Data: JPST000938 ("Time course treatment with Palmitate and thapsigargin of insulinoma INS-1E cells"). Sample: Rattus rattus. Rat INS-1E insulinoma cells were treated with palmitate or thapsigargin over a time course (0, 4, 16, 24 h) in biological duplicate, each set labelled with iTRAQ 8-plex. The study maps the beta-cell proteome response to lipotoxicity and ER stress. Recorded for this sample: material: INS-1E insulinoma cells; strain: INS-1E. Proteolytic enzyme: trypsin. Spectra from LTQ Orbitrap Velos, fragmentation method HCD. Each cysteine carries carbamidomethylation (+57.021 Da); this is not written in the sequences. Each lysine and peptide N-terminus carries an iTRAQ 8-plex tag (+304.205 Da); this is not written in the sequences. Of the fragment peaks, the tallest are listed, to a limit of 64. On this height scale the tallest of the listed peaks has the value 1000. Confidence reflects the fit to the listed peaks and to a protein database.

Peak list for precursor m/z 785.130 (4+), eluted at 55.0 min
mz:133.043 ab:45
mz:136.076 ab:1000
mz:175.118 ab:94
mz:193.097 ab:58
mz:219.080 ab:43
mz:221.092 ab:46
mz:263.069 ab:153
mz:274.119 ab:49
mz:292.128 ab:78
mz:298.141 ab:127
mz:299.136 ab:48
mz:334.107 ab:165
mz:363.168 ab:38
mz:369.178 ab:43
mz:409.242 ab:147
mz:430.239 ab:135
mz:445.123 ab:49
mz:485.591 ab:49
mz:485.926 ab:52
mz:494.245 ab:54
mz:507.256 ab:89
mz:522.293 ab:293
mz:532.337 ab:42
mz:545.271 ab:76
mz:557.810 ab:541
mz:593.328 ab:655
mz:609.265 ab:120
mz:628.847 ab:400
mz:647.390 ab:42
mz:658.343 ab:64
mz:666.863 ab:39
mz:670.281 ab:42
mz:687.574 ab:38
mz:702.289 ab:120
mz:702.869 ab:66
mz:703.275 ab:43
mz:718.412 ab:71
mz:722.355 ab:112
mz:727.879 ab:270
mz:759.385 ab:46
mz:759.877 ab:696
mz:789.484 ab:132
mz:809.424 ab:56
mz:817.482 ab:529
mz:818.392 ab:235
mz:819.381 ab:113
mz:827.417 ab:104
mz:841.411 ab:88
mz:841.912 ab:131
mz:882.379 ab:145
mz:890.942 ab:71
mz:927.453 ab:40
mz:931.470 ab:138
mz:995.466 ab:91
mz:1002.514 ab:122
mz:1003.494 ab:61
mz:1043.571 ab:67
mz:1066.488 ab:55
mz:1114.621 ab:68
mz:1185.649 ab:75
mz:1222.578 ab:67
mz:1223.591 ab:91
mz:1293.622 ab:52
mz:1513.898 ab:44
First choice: RGEAVPEAAAM[+15.9949]DYVAGYALCLDM[+15.9949]TAR - very strong, 99%
Modifications: oxidation on M11 and oxidation on M23 | Chemical formula: C126[13C]7H213N36[15N]O44S3 | Explained intensity: 84% | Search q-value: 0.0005 | Protein: Oxaloacetate tautomerase FAHD1, mitochondrial (Fahd1, Q6AYQ8) | Protein positions: 78-103 | Measured neutral mass: 3136.491 Da
Peak identities: 136.076 imm Y; 759.877 b_12(2+); 593.328 b_9(2+); 557.810 b_8(2+); 817.482 b_5; 628.847 b_10(2+); 522.293 b_7(2+); 818.392 y_7-64; 334.107 internal AM[+15.9949]D; 263.069 internal M[+15.9949]D; 409.242 b_5(2+); 882.379 y_7; 931.470 y_8-64; 430.239 y_4-64; 789.484 a_5; 841.912 b_13(2+) 13C; 298.141 internal PEA; 1002.514 y_9-64; 609.265 y_5; 819.381 y_7-64 13C; 722.355 y_6; 175.118 y_1; 995.466 y_8; 1223.591 y_11-64 13C; 841.411 b_13(2+); 292.128 internal AGY; 545.271 y_5-64; 1185.649 b_9; 890.942 b_14(2+); 718.412 b_4; 1114.621 b_8; 1222.578 y_11-64; 1043.571 b_7; 658.343 y_6-64; 193.097 internal GY-28; 1066.488 y_9; 1293.622 y_12-64; 274.119 internal LC; 221.092 internal GY; 133.043 imm C(cam); 219.080 internal AM[+15.9949]; 369.178 internal PEAA; 363.168 internal AGYA